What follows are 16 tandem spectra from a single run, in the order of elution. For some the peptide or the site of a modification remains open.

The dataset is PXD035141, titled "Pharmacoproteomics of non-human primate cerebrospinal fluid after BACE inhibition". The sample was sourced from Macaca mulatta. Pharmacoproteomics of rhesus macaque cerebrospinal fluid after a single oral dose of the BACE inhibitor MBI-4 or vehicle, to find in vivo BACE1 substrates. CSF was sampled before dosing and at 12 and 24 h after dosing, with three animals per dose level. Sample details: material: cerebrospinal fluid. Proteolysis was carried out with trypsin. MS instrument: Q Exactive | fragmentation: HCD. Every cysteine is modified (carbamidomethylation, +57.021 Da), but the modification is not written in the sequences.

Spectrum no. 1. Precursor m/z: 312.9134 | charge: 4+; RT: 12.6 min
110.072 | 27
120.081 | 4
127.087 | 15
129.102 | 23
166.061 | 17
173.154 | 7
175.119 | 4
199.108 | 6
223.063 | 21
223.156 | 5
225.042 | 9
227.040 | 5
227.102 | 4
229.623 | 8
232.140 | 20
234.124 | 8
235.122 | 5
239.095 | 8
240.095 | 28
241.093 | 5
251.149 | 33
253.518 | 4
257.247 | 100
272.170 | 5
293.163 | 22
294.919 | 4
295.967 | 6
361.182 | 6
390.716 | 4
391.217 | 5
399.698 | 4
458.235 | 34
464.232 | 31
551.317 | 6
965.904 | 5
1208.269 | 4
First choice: ALHPEKDPEGR
Reliability: firm, 99%
Also possible: none
Precursor error: -1.1 ppm | Organism: Macaca mulatta
Fragment matches: 458.235 (y4) | 464.232 (y8^2) | 110.072 (immonium H) | 232.140 (y2) | 229.623 (y4^2) | 361.182 (y3) | 175.119 (y1)

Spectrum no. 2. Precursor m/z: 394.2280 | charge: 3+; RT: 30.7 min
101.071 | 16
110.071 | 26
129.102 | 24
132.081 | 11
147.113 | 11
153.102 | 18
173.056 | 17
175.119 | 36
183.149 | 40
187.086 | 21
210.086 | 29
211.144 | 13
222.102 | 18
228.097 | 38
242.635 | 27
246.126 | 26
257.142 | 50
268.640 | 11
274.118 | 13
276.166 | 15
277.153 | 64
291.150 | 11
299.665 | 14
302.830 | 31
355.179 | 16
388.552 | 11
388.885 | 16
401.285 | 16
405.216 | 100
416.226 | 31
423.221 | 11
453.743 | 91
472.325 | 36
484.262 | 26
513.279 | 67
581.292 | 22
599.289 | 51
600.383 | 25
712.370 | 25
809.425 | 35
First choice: RTWHQALLR
Reliability: firm, 99%
Also possible: none
Precursor error: -0.3 ppm
Fragment matches: 175.119 (y1) | 472.325 (y4) | 110.071 (immonium H) | 600.383 (y5) | 581.292 (b4) | 355.179 (b5^2) | 101.071 (immonium Q) | 401.285 (y3) | 388.885 (p-NH3^3 isotope) | 388.552 (p-NH3^3) | 291.150 (b4^2)
Likely co-fragmented peptide: DGTPPIDAHTR (3+), giving 173.056 (b2) | 276.166 (y2) | 484.262 (y4) | 599.289 (y5) | 712.370 (y6) | 809.425 (y7)

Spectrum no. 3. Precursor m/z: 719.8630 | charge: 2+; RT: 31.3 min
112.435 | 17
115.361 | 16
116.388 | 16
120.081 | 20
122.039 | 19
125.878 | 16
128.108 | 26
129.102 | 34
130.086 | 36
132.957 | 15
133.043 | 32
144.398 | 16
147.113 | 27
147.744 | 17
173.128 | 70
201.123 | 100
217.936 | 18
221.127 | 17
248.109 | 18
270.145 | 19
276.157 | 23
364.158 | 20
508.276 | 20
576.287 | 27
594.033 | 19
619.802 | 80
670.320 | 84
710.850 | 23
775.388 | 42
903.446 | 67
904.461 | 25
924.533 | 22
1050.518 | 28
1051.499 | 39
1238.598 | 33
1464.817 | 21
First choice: VTSTFQEDRVEK
Reliability: firm, 99%
Also possible: none
Precursor error: +1.0 ppm
Fragment matches: 201.123 (b2) | 670.320 (y11^2) | 619.802 (y10^2) | 173.128 (a2) | 903.446 (y7) | 775.388 (y6) | 130.086 (y1-NH3) | 129.102 (y1-H2O) | 1238.598 (y10) | 1050.518 (y8) | 147.113 (y1) | 576.287 (y9^2) | 710.850 (p-H2O^2) | 276.157 (y2) | 120.081 (immonium F) | 270.145 (b3-H2O)

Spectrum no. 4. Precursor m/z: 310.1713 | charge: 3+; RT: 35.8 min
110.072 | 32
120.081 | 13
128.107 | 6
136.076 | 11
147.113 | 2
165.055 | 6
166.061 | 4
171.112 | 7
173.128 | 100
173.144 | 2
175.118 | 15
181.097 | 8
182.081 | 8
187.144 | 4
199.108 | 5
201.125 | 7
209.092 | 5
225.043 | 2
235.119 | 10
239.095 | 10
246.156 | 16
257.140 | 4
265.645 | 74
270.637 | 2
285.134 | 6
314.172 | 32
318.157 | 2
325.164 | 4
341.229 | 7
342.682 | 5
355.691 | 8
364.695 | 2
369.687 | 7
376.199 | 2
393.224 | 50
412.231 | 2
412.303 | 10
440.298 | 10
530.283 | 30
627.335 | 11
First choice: SLTPHFAR
Reliability: firm, 99%
Also possible: none
Precursor error: -0.6 ppm | Organism: Macaca mulatta
Fragment matches: 173.128 (a2) | 265.645 (y4^2) | 393.224 (y3) | 314.172 (y5^2) | 110.072 (immonium H) | 530.283 (y4) | 246.156 (y2) | 175.118 (y1) | 120.081 (immonium F) | 627.335 (y5) | 235.119 (internal PH) | 181.097 (internal TP-H2O) | 355.691 (y6-H2O^2) | 171.112 (internal TP-CO) | 201.125 (b2) | 285.134 (internal HF) | 199.108 (internal TP) | 257.140 (internal HF-CO) | 364.695 (y6^2) | 376.199 (y3-NH3) | 412.231 (y7-H2O^2)

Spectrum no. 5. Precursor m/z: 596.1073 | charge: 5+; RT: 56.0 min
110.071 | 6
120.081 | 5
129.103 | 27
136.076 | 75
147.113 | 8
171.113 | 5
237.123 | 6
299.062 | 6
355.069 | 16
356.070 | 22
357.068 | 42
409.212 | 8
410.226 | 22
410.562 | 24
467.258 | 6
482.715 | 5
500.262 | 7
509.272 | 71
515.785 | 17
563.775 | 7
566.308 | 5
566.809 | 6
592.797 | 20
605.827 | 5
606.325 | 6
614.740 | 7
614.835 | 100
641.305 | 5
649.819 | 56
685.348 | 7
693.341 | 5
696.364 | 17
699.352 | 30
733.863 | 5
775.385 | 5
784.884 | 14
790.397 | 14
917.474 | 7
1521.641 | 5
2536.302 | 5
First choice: KEEAGVRPSTENVSTYPTLSQRPGGSTK
Reliability: good, 90%
Also possible: none
Precursor error: +1.8 ppm | Organism: Macaca mulatta
Fragment matches: 614.835 (y12^2) | 136.076 (immonium Y) | 649.819 (b12^2) | 699.352 (b13^2) | 129.103 (y1-H2O) | 410.562 (y12^3 isotope) | 410.226 (y12^3) | 592.797 (b11^2) | 515.785 (y10^2) | 696.364 (y13^2) | 784.884 (b15-NH3^2) | 147.113 (y1) | 917.474 (y9) | 566.809 (y11^2 isotope) | 606.325 (y12-NH3^2) | 566.308 (y11^2) | 641.305 (b12-NH3^2) | 605.827 (y12-H2O^2) | 733.863 (b14-H2O^2)

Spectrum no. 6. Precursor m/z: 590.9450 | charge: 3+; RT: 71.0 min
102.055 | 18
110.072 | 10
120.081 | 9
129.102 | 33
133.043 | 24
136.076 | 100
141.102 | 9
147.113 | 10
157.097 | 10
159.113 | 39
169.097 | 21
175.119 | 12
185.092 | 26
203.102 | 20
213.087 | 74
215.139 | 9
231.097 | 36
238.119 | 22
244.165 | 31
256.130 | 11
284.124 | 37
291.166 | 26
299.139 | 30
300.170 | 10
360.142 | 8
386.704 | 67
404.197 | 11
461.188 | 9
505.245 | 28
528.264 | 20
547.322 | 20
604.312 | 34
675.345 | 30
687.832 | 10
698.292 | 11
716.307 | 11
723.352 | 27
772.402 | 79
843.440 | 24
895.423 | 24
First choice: TEETPSAPDAPAVTCPK
Reliability: firm, 99%
Also possible: none
Precursor error: -0.6 ppm
Fragment matches: 772.402 (y7) | 213.087 (b2-H2O) | 386.704 (y7^2) | 284.124 (internal APD) | 231.097 (b2) | 604.312 (y5) | 129.102 (y1-H2O) | 244.165 (y2) | 675.345 (y6) | 505.245 (y4) | 185.092 (internal PS) | 133.043 (immonium C(cam)) | 843.440 (y8) | 238.119 (internal PSA-H2O) | 169.097 (internal AP) | 203.102 (a2) | 528.264 (y10^2) | 102.055 (immonium E) | 698.292 (b7-H2O) | 716.307 (b7) | 256.130 (internal PSA) | 404.197 (y3) | 157.097 (internal PS-CO) | 147.113 (y1) | 141.102 (internal AP-CO) | 461.188 (b4) | 360.142 (b3)

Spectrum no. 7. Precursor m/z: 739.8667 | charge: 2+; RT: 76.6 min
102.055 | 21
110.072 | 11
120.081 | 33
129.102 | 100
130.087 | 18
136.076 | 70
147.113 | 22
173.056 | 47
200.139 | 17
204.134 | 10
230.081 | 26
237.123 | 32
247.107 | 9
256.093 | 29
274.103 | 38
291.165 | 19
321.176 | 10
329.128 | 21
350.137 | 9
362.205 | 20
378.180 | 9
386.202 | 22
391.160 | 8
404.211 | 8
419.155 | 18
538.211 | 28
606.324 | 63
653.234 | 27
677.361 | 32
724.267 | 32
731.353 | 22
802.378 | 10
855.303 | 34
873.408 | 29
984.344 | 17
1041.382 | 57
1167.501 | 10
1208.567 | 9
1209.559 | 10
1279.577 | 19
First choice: KAADETWAPFASGK
Reliability: firm, 99%
Also possible: none
Precursor error: -0.9 ppm
Fragment matches: 129.102 (y1-H2O) | 606.324 (y6) | 120.081 (immonium F) | 677.361 (y7) | 873.408 (b8) | 386.202 (b4) | 147.113 (y1) | 731.353 (p-NH3^2) | 102.055 (immonium E) | 362.205 (y4) | 291.165 (y3) | 130.087 (y1-NH3) | 200.139 (b2) | 204.134 (y2) | 802.378 (b7) | 1208.567 (y11)

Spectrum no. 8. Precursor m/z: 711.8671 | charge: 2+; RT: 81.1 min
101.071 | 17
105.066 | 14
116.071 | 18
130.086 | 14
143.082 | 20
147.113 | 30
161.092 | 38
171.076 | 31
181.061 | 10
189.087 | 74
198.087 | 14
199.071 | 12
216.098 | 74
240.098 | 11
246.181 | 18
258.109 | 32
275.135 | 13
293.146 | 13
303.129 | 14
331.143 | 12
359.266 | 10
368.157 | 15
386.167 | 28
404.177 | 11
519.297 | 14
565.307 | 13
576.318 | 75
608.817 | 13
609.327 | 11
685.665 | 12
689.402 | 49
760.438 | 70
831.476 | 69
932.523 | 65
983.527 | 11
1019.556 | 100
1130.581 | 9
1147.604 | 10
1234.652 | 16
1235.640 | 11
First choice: STSQSTAALGCLVK
Reliability: firm, 99%
Also possible: none
Precursor error: +0.9 ppm
Fragment matches: 1019.556 (y10) | 576.318 (y5) | 216.098 (internal SQ) | 189.087 (b2) | 760.438 (y7) | 831.476 (y8) | 932.523 (y9) | 689.402 (y6) | 161.092 (a2) | 258.109 (b3-H2O) | 171.076 (b2-H2O) | 147.113 (y1) | 386.167 (b4-H2O) | 143.082 (internal AA) | 246.181 (y2) | 101.071 (immonium Q) | 1234.652 (y12) | 130.086 (y1-NH3) | 303.129 (internal SQS) | 198.087 (internal SQ-H2O) | 519.297 (y4) | 565.307 (y11-H2O^2) | 608.817 (y12-H2O^2) | 331.143 (internal LGC) | 404.177 (b4) | 359.266 (y3) | 1147.604 (y11) | 1130.581 (y11-NH3)

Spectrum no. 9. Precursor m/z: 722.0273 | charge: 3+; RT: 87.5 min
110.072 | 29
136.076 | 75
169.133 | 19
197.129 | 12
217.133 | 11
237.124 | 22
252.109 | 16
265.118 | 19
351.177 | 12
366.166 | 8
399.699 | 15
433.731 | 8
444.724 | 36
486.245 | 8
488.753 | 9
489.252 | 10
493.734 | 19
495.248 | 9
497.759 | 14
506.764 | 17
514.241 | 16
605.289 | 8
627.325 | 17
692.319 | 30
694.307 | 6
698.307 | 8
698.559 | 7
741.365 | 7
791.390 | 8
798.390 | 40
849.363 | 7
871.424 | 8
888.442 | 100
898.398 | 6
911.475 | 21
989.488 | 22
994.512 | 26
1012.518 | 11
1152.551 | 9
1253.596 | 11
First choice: HNVYINGITYTPVSNTNEK
Reliability: firm, 99%
Also possible: none
Precursor error: +0.2 ppm
Fragment matches: 888.442 (y8) | 136.076 (immonium Y) | 798.390 (b7) | 444.724 (y8^2) | 692.319 (y6) | 110.072 (immonium H) | 994.512 (b9-H2O) | 989.488 (y9) | 237.124 (y4-H2O^2) | 911.475 (b8) | 169.133 (internal PV-CO) | 265.118 (internal TY) | 627.325 (b5) | 506.764 (b9^2) | 252.109 (b2) | 514.241 (b4) | 399.699 (b7^2) | 497.759 (b9-H2O^2) | 197.129 (internal PV) | 351.177 (b3) | 1012.518 (b9) | 1253.596 (y11) | 1152.551 (y10) | 495.248 (y9^2) | 366.166 (internal TYT) | 791.390 (y7) | 605.289 (y5) | 486.245 (y9-H2O^2) | 741.365 (b6)

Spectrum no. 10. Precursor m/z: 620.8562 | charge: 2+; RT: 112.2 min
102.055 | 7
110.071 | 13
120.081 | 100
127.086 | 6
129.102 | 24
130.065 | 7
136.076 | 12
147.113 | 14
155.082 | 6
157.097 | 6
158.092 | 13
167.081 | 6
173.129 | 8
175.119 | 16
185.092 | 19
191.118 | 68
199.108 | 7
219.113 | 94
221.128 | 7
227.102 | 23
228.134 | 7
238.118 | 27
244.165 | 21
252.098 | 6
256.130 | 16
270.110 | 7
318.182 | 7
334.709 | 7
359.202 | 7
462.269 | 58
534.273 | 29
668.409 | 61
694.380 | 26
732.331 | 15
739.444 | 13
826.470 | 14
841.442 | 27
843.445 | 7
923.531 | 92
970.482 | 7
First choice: AFVPSAPVLPSR
Reliability: firm, 99%
Also possible: none
Precursor error: +0.2 ppm
Fragment matches: 120.081 (immonium F) | 219.113 (b2) | 923.531 (y9) | 191.118 (a2) | 668.409 (y6) | 462.269 (y9^2) | 238.118 (internal PSA-H2O) | 185.092 (internal PS) | 256.130 (internal PSA) | 175.119 (y1) | 826.470 (y8) | 739.444 (y7) | 158.092 (y1-NH3) | 318.182 (b3) | 334.709 (y6^2) | 359.202 (y3) | 157.097 (internal PS-CO) | 167.081 (internal PS-H2O)

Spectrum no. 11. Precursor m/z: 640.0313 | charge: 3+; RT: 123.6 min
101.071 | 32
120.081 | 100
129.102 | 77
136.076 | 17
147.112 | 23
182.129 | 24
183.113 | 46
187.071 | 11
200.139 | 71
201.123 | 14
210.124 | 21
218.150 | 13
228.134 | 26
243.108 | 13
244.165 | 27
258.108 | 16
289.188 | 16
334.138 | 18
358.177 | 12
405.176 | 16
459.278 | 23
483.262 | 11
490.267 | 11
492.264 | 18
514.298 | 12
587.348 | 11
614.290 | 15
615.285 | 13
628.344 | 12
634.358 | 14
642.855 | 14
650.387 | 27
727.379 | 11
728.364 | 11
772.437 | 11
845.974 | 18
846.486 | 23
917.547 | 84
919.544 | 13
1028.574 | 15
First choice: QVFGEAIKQPGITFIAAK
Reliability: good, 90%
Also possible: none
Precursor error: -0.2 ppm
Fragment matches: 120.081 (immonium F) | 917.547 (y9) | 129.102 (y1-H2O) | 200.139 (a2) | 101.071 (a1) | 650.387 (y6) | 228.134 (b2) | 459.278 (y9^2) | 147.112 (y1) | 210.124 (b2-H2O) | 334.138 (internal FGE) | 845.974 (y16^2) | 492.264 (b9-H2O^2) | 258.108 (internal GEA) | 289.188 (y3) | 405.176 (internal FGEA) | 1028.574 (y10-NH3) | 614.290 (b6-H2O) | 634.358 (p-NH3^3) | 201.123 (y2-NH3) | 218.150 (y2) | 615.285 (b6-NH3) | 358.177 (b3-NH3) | 514.298 (y10-H2O^2) | 727.379 (b7-H2O) | 728.364 (b7-NH3) | 587.348 (y11^2) | 187.071 (internal GE) | 772.437 (y15^2)

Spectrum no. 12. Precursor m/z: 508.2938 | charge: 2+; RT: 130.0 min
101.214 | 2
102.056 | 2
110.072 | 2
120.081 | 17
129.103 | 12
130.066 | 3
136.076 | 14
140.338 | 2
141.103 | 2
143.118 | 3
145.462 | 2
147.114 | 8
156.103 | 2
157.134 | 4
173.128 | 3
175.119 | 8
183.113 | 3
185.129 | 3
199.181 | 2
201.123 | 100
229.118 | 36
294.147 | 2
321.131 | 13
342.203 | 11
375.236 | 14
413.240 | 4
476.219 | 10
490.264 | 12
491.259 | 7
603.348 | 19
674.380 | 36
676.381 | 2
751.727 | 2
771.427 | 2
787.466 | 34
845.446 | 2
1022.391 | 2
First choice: DILAIDISR
Reliability: firm, 99%
Also possible: none
Precursor error: +2.1 ppm | Organism: Macaca mulatta
Fragment matches: 201.123 (a2) | 229.118 (b2) | 674.380 (y6) | 787.466 (y7) | 603.348 (y5) | 375.236 (y3) | 490.264 (y4) | 342.203 (b3) | 175.119 (y1) | 413.240 (b4) | 157.134 (internal LA-CO) | 185.129 (internal LA)

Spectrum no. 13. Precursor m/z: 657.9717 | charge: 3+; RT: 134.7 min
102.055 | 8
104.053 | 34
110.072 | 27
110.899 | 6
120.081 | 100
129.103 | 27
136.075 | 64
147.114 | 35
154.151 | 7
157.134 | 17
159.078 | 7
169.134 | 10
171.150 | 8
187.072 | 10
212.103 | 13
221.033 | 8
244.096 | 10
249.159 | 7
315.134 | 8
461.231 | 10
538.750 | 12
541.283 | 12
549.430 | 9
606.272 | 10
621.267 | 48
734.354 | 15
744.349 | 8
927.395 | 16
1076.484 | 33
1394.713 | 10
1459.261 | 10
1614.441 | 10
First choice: ADAGAYVFTPNMICAGGEK
Reliability: good, 90%
Also possible: none
Precursor error: +3.4 ppm
Fragment matches: 120.081 (immonium F) | 136.075 (immonium Y) | 621.267 (y6) | 147.114 (y1) | 104.053 (immonium M) | 1076.484 (y10) | 129.103 (y1-H2O) | 734.354 (y7) | 212.103 (internal PN) | 538.750 (y10^2) | 187.072 (b2) | 461.231 (y5) | 244.096 (internal DAG) | 102.055 (immonium E) | 315.134 (b4) | 159.078 (a2)

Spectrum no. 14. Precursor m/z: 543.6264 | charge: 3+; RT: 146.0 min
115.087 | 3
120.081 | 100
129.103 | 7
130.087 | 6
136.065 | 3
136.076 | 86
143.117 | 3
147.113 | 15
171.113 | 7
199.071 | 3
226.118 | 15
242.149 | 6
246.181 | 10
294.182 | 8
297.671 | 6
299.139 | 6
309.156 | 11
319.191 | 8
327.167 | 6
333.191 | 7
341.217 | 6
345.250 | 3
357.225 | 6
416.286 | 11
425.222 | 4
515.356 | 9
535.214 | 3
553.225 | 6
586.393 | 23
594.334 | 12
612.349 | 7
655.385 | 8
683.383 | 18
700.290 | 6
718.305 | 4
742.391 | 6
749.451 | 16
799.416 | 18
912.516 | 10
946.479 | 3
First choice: RSLPGTAFGGFLMFK
Reliability: firm, 99%
Also possible: none
Precursor error: +1.8 ppm | Organism: Macaca mulatta
Fragment matches: 120.081 (immonium F) | 799.416 (y7) | 683.383 (b7) | 147.113 (y1) | 594.334 (b6-H2O) | 655.385 (a7) | 294.182 (y2) | 612.349 (b6) | 333.191 (b7-H2O^2) | 129.103 (y1-H2O) | 297.671 (b6-H2O^2) | 742.391 (y6) | 357.225 (b3) | 130.087 (y1-NH3) | 327.167 (internal PGTA) | 425.222 (y3) | 946.479 (y8)

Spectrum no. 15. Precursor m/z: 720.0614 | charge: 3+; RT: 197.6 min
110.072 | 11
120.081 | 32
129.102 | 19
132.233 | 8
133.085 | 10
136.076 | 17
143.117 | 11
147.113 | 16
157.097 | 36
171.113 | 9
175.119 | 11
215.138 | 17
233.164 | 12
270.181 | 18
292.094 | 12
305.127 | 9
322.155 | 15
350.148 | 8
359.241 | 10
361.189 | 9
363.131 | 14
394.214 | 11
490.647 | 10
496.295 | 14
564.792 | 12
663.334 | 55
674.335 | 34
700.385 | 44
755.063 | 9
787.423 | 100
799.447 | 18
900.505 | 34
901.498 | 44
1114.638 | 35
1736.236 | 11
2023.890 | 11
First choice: VGLSGM[+15.9949]AIADITLLSGFHALR
Reliability: firm, 99%
Also possible: none
Precursor error: +0.4 ppm
Fragment matches: 787.423 (y7) | 700.385 (y6) | 157.097 (b2) | 1114.638 (y10) | 900.505 (y8) | 120.081 (immonium F) | 129.102 (a2) | 270.181 (b3) | 799.447 (y15^2) | 215.138 (internal IT) | 496.295 (y4) | 363.131 (internal SGM[+15.9949]A) | 292.094 (internal SGM[+15.9949]) | 175.119 (y1) | 143.117 (internal GL-CO) | 394.214 (y7^2) | 110.072 (immonium H) | 359.241 (y3) | 171.113 (internal GL)

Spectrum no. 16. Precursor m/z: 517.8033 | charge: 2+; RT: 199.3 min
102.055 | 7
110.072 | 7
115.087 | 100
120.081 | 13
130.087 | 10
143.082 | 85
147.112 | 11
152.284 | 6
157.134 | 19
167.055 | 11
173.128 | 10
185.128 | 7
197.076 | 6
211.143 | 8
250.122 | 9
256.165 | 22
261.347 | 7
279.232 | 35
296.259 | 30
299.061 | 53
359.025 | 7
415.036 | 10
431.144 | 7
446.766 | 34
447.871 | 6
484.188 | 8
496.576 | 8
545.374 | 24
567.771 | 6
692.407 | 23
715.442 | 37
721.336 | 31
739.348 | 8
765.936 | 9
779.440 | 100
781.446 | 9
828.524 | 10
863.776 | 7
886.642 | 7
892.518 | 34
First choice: AALRESFLK
Reliability: fair, 75%
Also possible: none
Fragment matches: 779.440 (y6) | 115.087 (a2) | 143.082 (b2) | 892.518 (y7) | 446.766 (y7^2) | 256.165 (b3) | 157.134 (internal AL-CO) | 120.081 (immonium F) | 147.112 (y1) | 130.087 (y1-NH3) | 185.128 (internal AL) | 102.055 (immonium E)